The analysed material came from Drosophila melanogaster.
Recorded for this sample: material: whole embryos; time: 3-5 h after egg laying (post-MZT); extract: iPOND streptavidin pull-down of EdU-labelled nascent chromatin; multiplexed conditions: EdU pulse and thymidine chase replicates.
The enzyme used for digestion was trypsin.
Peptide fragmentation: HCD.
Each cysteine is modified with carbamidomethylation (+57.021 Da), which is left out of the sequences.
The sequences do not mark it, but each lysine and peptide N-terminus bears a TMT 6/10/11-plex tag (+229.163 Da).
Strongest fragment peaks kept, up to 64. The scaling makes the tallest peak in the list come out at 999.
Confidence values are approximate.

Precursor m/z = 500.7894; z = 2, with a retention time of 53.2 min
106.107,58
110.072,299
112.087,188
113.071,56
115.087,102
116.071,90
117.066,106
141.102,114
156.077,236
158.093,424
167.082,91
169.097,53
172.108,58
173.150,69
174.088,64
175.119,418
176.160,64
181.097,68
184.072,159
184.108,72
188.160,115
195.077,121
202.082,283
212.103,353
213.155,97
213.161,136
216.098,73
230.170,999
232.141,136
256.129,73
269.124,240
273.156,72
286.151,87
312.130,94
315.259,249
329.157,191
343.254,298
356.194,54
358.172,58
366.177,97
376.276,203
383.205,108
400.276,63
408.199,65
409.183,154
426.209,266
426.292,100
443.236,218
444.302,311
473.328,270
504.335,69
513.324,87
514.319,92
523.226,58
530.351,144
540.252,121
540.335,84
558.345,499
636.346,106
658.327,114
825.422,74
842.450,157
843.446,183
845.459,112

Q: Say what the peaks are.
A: 112.087: R-NH3 immonium | 158.093: y1-NH3 | 175.119: y1 | 230.170: whole tag | 232.141: y2 | 269.124: internal PNG | 315.259: a1 | 329.157: y3-NH3 | 343.254: b1 | 426.209: y4-NH3 | 426.292: b2-H2O | 443.236: y4 | 444.302: b2 | 530.351: a3 | 540.252: y5-NH3 | 540.335: b3-H2O | 558.345: b3 | 658.327: y6

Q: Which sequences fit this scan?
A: LTNPNGR 0.95